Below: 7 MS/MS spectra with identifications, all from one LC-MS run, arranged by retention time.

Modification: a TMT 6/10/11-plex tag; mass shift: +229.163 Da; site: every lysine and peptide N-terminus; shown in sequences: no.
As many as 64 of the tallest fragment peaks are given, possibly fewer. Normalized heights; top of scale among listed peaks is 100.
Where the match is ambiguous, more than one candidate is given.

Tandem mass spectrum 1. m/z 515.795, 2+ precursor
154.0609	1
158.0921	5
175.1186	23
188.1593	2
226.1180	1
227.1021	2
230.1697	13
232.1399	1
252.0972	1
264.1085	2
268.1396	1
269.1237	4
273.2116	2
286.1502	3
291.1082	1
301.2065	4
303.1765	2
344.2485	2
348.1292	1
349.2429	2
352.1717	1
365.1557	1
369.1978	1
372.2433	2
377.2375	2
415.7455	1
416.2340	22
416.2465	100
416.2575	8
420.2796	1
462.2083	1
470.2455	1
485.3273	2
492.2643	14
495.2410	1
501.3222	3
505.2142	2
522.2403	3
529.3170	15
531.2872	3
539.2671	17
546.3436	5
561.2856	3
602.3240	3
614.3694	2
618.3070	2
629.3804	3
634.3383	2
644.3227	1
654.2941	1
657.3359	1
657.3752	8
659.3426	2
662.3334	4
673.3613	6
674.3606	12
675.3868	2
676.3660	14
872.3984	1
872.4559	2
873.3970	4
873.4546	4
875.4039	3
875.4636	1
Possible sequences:
1) AAIENQR (90%)
Monoisotopic mass: 1029.5770 Da | Order not shown by the fragments: none
Interpreted peaks: 158.0921 [y1-17] | 175.1186 [y1] | 230.1697 [whole tag] | 273.2116 [a1] | 286.1502 [y2-17] | 301.2065 [b1] | 303.1765 [y2] | 344.2485 [a2] | 372.2433 [b2] | 485.3273 [b3] | 614.3694 [b4] | 659.3426 [y5]

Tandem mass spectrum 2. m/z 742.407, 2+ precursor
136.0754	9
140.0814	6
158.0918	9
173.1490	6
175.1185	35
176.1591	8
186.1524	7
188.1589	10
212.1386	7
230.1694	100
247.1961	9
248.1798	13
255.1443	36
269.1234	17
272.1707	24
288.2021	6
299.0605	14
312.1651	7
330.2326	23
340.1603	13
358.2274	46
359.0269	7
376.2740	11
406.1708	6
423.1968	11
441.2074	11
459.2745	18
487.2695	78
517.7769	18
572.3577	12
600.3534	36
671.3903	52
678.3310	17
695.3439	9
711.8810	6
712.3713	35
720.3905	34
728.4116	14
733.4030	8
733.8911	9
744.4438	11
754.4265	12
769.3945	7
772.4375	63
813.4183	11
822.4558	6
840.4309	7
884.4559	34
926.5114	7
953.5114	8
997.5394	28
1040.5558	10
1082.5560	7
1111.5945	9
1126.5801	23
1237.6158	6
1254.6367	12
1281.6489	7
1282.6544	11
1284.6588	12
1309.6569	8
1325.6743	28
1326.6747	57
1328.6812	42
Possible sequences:
1) QEIATPGNATPR (99%)
Monoisotopic mass: 1482.7993 Da | From protein: RNA helicase (Prp16, Q9VY54) | Order not shown by the fragments: P6-G7
Interpreted peaks: 158.0918 [y1-17] | 175.1185 [y1] | 230.1694 [whole tag] | 255.1443 [y2-17] | 269.1234 [PGN internal] | 272.1707 [y2] | 330.2326 [a1] | 340.1603 [PGNA internal] | 358.2274 [b1] | 441.2074 [PGNAT internal] | 459.2745 [a2] | 487.2695 [b2] | 572.3577 [a3] | 600.3534 [b3] | 671.3903 [b4] | 695.3439 [y7-17] | 712.3713 [y7] | 733.4030 [precursor-18^2] | 733.8911 [precursor-17^2] | 744.4438 [a5] | 754.4265 [b5-18] | 772.4375 [b5] | 813.4183 [y8] | 884.4559 [y9] | 926.5114 [b7] | 997.5394 [y10] | 1040.5558 [b8] | 1111.5945 [b9] | 1126.5801 [y11]

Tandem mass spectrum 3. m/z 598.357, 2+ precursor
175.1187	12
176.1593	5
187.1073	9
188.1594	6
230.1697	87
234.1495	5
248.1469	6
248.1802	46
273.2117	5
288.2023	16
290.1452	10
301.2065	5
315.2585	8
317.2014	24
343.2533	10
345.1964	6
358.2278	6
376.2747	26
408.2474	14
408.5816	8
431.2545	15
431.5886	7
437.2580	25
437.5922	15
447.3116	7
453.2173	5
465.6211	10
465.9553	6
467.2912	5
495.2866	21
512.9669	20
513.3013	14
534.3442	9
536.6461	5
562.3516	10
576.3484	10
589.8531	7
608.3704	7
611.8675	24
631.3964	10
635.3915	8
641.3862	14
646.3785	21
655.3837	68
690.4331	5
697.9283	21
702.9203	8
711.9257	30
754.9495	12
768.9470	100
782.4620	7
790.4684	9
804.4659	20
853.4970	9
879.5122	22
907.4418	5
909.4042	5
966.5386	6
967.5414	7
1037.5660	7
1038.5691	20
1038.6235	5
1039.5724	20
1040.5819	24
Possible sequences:
1) SPFTSAK (90%)
Monoisotopic mass: 1194.7014 Da | From protein: LD29171p (Sec71, Q9VJW1) | Order not shown by the fragments: none
Interpreted peaks: 230.1697 [whole tag] | 317.2014 [b1] | 376.2747 [y1] | 431.2545 [y6-18^2] | 447.3116 [y2] | 534.3442 [y3] | 635.3915 [y4] | 782.4620 [y5] | 879.5122 [y6]

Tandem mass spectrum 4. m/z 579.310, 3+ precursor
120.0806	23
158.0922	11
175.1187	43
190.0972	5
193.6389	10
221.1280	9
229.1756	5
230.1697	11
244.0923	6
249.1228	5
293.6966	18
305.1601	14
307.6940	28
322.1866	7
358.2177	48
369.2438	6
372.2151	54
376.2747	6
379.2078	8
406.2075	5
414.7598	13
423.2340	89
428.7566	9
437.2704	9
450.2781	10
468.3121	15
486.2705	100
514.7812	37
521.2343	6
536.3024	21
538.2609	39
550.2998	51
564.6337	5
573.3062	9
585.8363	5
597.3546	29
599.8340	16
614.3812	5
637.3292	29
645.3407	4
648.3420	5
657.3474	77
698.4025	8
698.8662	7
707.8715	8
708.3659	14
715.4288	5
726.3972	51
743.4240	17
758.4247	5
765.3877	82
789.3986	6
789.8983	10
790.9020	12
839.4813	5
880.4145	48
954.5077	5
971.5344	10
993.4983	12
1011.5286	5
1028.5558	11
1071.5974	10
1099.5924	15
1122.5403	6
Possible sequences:
1) RVEEIDGAVDTFR (99%)
Monoisotopic mass: 1734.9104 Da | From protein: Karst, isoform E (kst, A8JNJ6) | Order not shown by the fragments: V2-E3
Interpreted peaks: 120.0806 [immonium F] | 158.0922 [y1-17] | 175.1187 [y1] | 193.6389 [b1^2] | 221.1280 [TF-28 internal] | 230.1697 [whole tag] | 244.0923 [DGA internal] | 249.1228 [TF internal] | 305.1601 [y2-17] | 307.6940 [b3^2] | 322.1866 [y2] | 372.2151 [b4^2] | 406.2075 [y3-17] | 423.2340 [y3] | 428.7566 [b5^2] | 468.3121 [b2-17] | 486.2705 [b6^2] | 514.7812 [b7^2] | 521.2343 [y4-17] | 538.2609 [y4] | 550.2998 [b8^2] | 573.3062 [precursor-18^3] | 597.3546 [b3-17] | 599.8340 [b9^2] | 614.3812 [b3] | 637.3292 [y5] | 648.3420 [b10-18^2] | 657.3474 [b10^2] | 698.8662 [b11-18^2] | 707.8715 [b11^2] | 708.3659 [y6] | 715.4288 [a4] | 726.3972 [b4-17] | 743.4240 [b4] | 765.3877 [y7] | 839.4813 [b5-17] | 880.4145 [y8] | 954.5077 [b6-17] | 971.5344 [b6] | 993.4983 [y9] | 1011.5286 [b7-17] | 1028.5558 [b7] | 1071.5974 [a8] | 1099.5924 [b8] | 1122.5403 [y10]

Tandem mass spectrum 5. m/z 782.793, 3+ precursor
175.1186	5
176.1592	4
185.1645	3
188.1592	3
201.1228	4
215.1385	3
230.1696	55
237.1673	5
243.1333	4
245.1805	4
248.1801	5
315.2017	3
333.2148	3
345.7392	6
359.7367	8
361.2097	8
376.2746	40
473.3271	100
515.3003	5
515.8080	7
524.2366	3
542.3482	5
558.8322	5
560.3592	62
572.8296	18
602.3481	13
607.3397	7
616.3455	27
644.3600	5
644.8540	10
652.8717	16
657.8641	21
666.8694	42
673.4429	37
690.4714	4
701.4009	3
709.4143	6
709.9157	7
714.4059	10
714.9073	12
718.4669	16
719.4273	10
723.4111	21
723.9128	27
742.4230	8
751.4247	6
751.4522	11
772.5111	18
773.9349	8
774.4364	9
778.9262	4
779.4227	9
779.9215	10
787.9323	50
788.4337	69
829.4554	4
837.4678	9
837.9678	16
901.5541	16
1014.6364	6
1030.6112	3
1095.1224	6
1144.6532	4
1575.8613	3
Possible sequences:
1) MKPTNNSTLEVISPK (99%)
Monoisotopic mass: 2345.3597 Da | From protein: Inositol-3-phosphate synthase (Inos, O97477) | Order not shown by the fragments: P3-N5
Interpreted peaks: 201.1228 [IS internal] | 215.1385 [TL internal] | 230.1696 [whole tag] | 237.1673 [y2^2] | 243.1333 [LE internal] | 333.2148 [a1] | 359.7367 [b2^2] | 361.2097 [b1] | 376.2746 [y1] | 473.3271 [y2] | 515.8080 [b5^2] | 542.3482 [y3-18] | 560.3592 [y3] | 572.8296 [b6^2] | 607.3397 [b7-18^2] | 616.3455 [b7^2] | 657.8641 [b8-18^2] | 666.8694 [b8^2] | 673.4429 [y4] | 690.4714 [a2] | 714.4059 [b9-18^2] | 714.9073 [b9-18^2 iso1] | 718.4669 [b2] | 723.4111 [b9^2] | 723.9128 [b9^2 iso1] | 772.5111 [y5] | 778.9262 [b10-18^2] | 779.4227 [b10-17^2] | 779.9215 [b10-17^2 iso1] | 787.9323 [b10^2] | 788.4337 [b10^2 iso1] | 837.4678 [b11^2] | 837.9678 [b11^2 iso1] | 901.5541 [y6] | 1014.6364 [y7] | 1030.6112 [b5] | 1144.6532 [b6]

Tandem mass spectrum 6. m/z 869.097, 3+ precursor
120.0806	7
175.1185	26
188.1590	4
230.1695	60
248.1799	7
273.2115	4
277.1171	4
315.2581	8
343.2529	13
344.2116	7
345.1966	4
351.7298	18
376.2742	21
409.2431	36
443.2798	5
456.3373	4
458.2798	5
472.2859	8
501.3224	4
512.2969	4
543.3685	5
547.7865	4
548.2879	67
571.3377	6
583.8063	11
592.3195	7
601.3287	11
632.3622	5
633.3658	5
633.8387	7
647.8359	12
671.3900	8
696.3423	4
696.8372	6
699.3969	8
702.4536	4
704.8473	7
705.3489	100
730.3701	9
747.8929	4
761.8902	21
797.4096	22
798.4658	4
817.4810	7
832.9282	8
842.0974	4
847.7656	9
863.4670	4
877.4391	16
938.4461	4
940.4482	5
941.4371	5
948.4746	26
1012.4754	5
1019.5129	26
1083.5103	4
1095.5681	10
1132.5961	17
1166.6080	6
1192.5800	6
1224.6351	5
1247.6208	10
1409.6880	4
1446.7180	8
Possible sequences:
1) KDDYDAQDLAAFEETIM(+15.99)R (99%)
Monoisotopic mass: 2604.2783 Da | From protein: Calbindin-32 (Cbp53E, P41044) | Order not shown by the fragments: K1-D2, Y4-D5, F12-M17
Interpreted peaks: 120.0806 [immonium F] | 175.1185 [y1] | 230.1695 [whole tag] | 277.1171 [FE internal] | 351.7298 [b2^2] | 409.2431 [b3^2] | 472.2859 [y4-64] | 548.2879 [b5^2] | 583.8063 [b6^2] | 601.3287 [y5-64] | 647.8359 [b7^2] | 696.3423 [b8-18^2] | 696.8372 [b8-17^2] | 702.4536 [b2] | 705.3489 [b8^2] | 730.3701 [y6-64] | 761.8902 [b9^2] | 797.4096 [b10^2] | 817.4810 [b3] | 832.9282 [b11^2] | 847.7656 [precursor-64^3] | 877.4391 [y7-64] | 941.4371 [y7] | 948.4746 [y8-64] | 1012.4754 [y8] | 1019.5129 [y9-64] | 1083.5103 [y9] | 1095.5681 [b5] | 1132.5961 [y10-64] | 1166.6080 [b6] | 1247.6208 [y11-64] | 1409.6880 [b8] | 1446.7180 [y13-64]

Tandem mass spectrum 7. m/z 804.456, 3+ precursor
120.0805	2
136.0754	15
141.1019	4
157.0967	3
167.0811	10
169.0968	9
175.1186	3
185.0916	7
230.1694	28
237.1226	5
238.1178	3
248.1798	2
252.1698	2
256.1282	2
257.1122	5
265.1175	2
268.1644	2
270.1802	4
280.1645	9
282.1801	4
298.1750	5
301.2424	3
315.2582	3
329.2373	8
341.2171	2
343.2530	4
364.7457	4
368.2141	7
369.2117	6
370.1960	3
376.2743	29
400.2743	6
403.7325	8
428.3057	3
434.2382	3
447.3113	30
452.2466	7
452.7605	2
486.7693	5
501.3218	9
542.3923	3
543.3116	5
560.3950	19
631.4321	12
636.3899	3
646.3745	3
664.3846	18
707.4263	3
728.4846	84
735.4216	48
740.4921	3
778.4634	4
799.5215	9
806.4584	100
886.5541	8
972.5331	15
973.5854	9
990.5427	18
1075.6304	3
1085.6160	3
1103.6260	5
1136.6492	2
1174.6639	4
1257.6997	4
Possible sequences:
1) VATYAAPSIATYSSAPALAK (99%)
Monoisotopic mass: 2410.3514 Da | From protein: Cuticular protein 76Bd, isoform C (Cpr76Bd, M9PFX4) | Order not shown by the fragments: P7-S8
Interpreted peaks: 136.0754 [immonium Y] | 141.1019 [AP-28 internal] | 157.0967 [PS-28 internal] | 167.0811 [PS-18 internal] | 169.0968 [AP internal] | 185.0916 [PS internal] | 230.1694 [whole tag] | 237.1226 [TY-28 internal] | 238.1178 [APS-18 internal] | 256.1282 [APS internal] | 265.1175 [TY internal] | 280.1645 [PSI-18 internal] | 282.1801 [PAL internal] | 298.1750 [PSI internal] | 301.2424 [a1] | 329.2373 [b1] | 364.7457 [y5^2] | 369.2117 [APSI internal] | 376.2743 [y1] | 400.2743 [b2] | 447.3113 [y2] | 501.3218 [b3] | 560.3950 [y3] | 631.4321 [y4] | 636.3899 [a4] | 646.3745 [b4-18] | 664.3846 [b4] | 707.4263 [a5] | 728.4846 [y5] | 735.4216 [b5] | 778.4634 [a6] | 799.5215 [y6] | 806.4584 [b6] | 886.5541 [y7] | 972.5331 [b8-18] | 973.5854 [y8] | 990.5427 [b8] | 1075.6304 [a9] | 1085.6160 [b9-18] | 1103.6260 [b9] | 1136.6492 [y9] | 1174.6639 [b10] | 1257.6997 [b11-18]

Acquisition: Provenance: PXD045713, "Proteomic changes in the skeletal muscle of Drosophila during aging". Species sampled: Drosophila melanogaster. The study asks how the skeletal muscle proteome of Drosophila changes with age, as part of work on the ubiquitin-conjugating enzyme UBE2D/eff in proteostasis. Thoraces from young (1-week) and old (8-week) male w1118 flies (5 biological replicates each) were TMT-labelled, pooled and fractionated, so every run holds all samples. The digest was prepared with trypsin. Note that the data were acquired on Orbitrap Fusion with HCD fragmentation.